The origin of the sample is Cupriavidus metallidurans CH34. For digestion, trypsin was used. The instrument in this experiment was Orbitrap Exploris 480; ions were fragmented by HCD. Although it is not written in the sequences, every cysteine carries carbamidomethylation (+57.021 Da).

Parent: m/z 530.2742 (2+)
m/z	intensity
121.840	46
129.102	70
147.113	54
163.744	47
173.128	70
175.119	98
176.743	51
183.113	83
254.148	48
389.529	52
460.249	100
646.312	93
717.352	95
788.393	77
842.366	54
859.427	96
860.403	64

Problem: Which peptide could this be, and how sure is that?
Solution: VTAAAAN[Deamidated]GVER (confident)

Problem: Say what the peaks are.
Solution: {"175.119": "y1", "460.249": "y4", "646.312": "y6", "717.352": "y7", "788.393": "y8", "859.427": "y9", "183.113": "b2-H2O", "254.148": "b3-H2O", "173.128": "a2"}

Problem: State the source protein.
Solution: NADH-quinone oxidoreductase (nuoG, Q1LPV7), residues 668 to 678.